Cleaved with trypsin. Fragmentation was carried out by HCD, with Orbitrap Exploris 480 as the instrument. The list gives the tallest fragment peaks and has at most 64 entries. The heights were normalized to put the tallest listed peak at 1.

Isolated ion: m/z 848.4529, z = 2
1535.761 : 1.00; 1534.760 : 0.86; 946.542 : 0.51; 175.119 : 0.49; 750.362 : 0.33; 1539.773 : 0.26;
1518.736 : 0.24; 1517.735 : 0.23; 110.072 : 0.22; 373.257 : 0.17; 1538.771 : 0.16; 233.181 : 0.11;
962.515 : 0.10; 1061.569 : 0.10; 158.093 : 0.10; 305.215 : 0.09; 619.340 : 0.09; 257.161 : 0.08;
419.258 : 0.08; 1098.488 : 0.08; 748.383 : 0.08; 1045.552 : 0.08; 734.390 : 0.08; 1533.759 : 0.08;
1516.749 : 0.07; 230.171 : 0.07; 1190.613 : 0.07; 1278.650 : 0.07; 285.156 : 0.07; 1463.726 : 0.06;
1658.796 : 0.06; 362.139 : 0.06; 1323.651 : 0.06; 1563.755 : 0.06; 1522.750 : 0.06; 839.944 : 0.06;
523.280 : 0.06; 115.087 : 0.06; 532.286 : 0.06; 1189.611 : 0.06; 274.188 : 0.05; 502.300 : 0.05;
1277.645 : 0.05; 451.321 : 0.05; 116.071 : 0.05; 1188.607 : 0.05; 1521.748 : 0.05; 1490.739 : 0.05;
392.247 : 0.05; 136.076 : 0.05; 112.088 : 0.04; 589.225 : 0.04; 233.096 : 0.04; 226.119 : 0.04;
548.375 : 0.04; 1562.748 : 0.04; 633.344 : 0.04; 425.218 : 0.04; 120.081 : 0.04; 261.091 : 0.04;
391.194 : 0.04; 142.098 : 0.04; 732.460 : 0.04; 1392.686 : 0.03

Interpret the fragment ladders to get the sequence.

Precursor m/z 848.4529 at 2+ works out to 1694.891 Da neutral mass.

For the y series, read from the C-terminus and start from water plus a proton (19.018):
y1 175.119: +156.101 = R
y2 274.188: +99.069 = V
y3 373.257: +99.069 = V
y4 502.300: +129.043 = E
y5 633.344: +131.044 = M
y6 734.390: +101.046 = T
y8 946.542: +212.152 = possibly L/I + V (order not shown)
y9 1061.569: +115.027 = D
y10 1190.613: +129.044 = E
y11 1277.645: +87.032 = S
From the last y ion up to MH+: 418.25 = N with the terminal +304.21

b ladder, read from the N-terminal end, beginning with a proton (1.007):
b1 419.258: +418.251 = N with the terminal +304.21
b(n) 750.362: +331.104 = an open gap
b(n) 962.515: +212.153 = possibly L/I + V (order not shown)
b(n) 1323.651: +361.136 = an open gap
Step from the last b ion to MH+ less water: 354.24 = an open gap

Result: (+304.21)-NSED{212.153}TMEVVR, incomplete where a mass is shown.

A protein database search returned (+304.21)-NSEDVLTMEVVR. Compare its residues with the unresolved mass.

Gap 212.153 -> VL (212.152)
Total: 1694.883 Da calculated, 1694.891 Da from the precursor.

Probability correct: 99%
Assignments: 112.088 [Imm-R-NH3]; 158.093 [y1-NH3+]; 175.119 [y1+]; 257.161 [y2-NH3+]; 274.188 [y2+]; 305.215 [whole tag]; 362.139 [internal TME]; 373.257 [y3+]; 419.258 [b1+]; 502.300 [y4+]; 633.344 [y5+]; 734.390 [y6+]; 750.362 [b4+]; 839.944 [prec-NH3++]; 946.542 [y8+]; 962.515 [b6+]; 1045.552 [b7-H2O+]; 1061.569 [y9+]; 1190.613 [y10+]; 1277.645 [y11+]; 1278.650 [y11+ isotope]; 1323.651 [b9+]